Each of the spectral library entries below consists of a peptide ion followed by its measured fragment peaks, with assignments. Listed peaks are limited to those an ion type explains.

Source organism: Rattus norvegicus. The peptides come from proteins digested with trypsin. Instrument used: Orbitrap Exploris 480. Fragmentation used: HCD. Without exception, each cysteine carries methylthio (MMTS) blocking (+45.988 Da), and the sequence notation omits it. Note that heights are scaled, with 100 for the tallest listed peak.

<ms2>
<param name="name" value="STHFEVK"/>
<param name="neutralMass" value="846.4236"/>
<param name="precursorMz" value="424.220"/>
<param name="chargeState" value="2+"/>
<mzs>110.071 120.081 129.102 130.086 147.113 161.092 171.078 189.086 239.116 246.181 249.124 277.118 285.134 308.135 326.145 330.179 357.214 375.222 380.707 396.167 414.176 473.216 513.248 515.222 522.294 602.256 659.350 701.321</mzs>
<intensities>81 33 84 49 98 31 8 16 9 59 11 13 17 7 29 100 12 8 28 16 32 16 21 6 52 44 56 8</intensities>
<label>"imm(H)" "imm(F)" "y1-H2O" "y1-NH3" "y1" "a2" "b2-H2O" "b2" "TH internal" "y2" "FE-CO internal" "FE internal" "HF internal" "b3-H2O" "b3" "y5^2" "y3-H2O" "y3" "y6^2" "HFE-H2O internal" "HFE internal" "b4" "HFEV internal" "THFE internal" "y4" "b5" "y5" "b6"</label>
</ms2>
Confidence: firm, 99%

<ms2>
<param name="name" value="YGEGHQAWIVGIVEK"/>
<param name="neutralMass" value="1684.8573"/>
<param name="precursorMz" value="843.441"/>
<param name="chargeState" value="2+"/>
<mzs>110.071 129.102 130.086 136.076 147.113 258.145 270.180 276.155 375.224 488.308 516.220 521.740 544.214 545.328 599.786 640.365 644.398 654.264 668.872 672.274 733.396 743.310 757.480 761.899 834.428 834.929 901.394 929.387 943.561 1042.471 1125.635 1141.543 1142.649 1198.564 1336.735 1410.716</mzs>
<intensities>22 45 26 18 78 62 14 78 100 15 46 16 76 91 51 50 59 11 42 74 20 63 36 35 42 63 20 71 59 83 19 66 77 85 12 39</intensities>
<label>"imm(H)" "y1-H2O" "y1-NH3" "imm(Y)" "y1" "y2-H2O" "IVG internal" "y2" "y3" "y4" "a5" "b9^2" "b5" "y5" "b11^2" "y11^2" "y6" "b6-H2O" "y12^2" "b6" "y13^2" "b7" "y7" "y14^2" "p-H2O^2" "p-NH3^2" "a8" "b8" "y8" "b9" "y10-NH3" "b10" "y10" "b11" "y12" "b13"</label>
</ms2>
Confidence: firm, 99%

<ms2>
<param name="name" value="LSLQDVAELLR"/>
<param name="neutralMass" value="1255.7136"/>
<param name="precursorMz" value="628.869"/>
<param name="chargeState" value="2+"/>
<mzs>171.113 173.128 175.119 183.112 201.123 242.150 244.092 288.204 296.197 314.209 329.181 343.161 357.176 401.287 442.266 444.207 463.258 472.266 520.296 528.805 530.330 539.283 601.366 700.435 815.461 925.510 926.494 943.520 1056.605 1125.629 1126.620 1143.636</mzs>
<intensities>2 28 15 6 32 22 7 6 18 2 5 2 10 12 3 5 15 7 3 5 15 2 58 37 100 5 22 75 23 2 5 25</intensities>
<label>"VA internal" "a2" "y1" "b2-H2O" "b2" "LQ internal" "QD internal" "y2" "b3-H2O" "b3" "SLQ internal" "QDV internal" "LQD internal" "y3" "b4" "SLQD internal" "y8-H2O^2" "y8^2" "y9-NH3^2" "y9^2" "y4" "b5-H2O" "y5" "y6" "y7" "y8-H2O" "y8-NH3" "y8" "y9" "y10-H2O" "y10-NH3" "y10"</label>
</ms2>
Confidence: firm, 99%

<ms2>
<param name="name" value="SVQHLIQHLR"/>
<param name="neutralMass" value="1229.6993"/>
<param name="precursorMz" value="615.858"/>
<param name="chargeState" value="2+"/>
<mzs>110.071 159.112 175.119 187.108 223.156 251.151 288.205 315.167 424.233 425.262 452.223 458.775 514.296 522.809 553.319 565.315 572.347 607.339 666.404 779.485 916.548 1044.610</mzs>
<intensities>100 54 35 15 15 24 10 12 14 19 38 57 81 21 42 27 9 50 81 79 79 26</intensities>
<label>"imm(H)" "a2" "y1" "b2" "HL-CO internal" "HL internal" "y2" "b3" "a4" "y3" "b4" "y7^2" "y8-NH3^2" "y8^2" "y4" "b5" "y9^2" "p-NH3^2" "y5" "y6" "y7" "y8"</label>
</ms2>
Confidence: firm, 99%

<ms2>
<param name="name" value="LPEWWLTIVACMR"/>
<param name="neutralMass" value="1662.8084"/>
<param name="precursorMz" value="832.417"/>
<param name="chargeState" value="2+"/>
<mzs>159.091 175.119 183.149 211.144 340.187 413.179 625.262 684.351 712.339 738.346 775.869 839.394 952.476 1138.558 1324.635 1453.685</mzs>
<intensities>27 21 53 57 31 29 26 19 19 22 19 87 98 100 54 44</intensities>
<label>"imm(W)" "y1" "a2" "b2" "b3" "PEW internal" "y5" "a5" "b5" "y6" "y12^2" "y7" "y8" "y9" "y10" "y11"</label>
</ms2>
Confidence: firm, 99%

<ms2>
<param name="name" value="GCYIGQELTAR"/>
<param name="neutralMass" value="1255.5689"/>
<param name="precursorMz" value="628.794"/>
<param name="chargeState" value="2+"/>
<mzs>136.076 143.118 171.113 175.119 179.031 186.088 207.026 215.139 243.134 246.156 249.160 277.154 313.067 315.130 347.203 370.089 444.251 455.176 460.288 483.172 589.330 619.785 717.388 756.401 757.385 774.409 870.459 887.493 1050.558</mzs>
<intensities>72 1 1 6 4 1 5 2 1 2 12 2 1 1 5 27 1 2 6 1 10 1 10 2 5 100 1 28 5</intensities>
<label>"imm(Y)" "IG-CO internal" "IG internal" "y1" "a2" "GQ internal" "b2" "LT internal" "EL internal" "y2" "YI-CO internal" "YI internal" "CY internal" "GQE internal" "y3" "b3" "y8^2" "a4" "y4" "b4" "y5" "p-H2O^2" "y6" "y7-H2O" "y7-NH3" "y7" "y8-NH3" "y8" "y9"</label>
</ms2>
Confidence: firm, 99%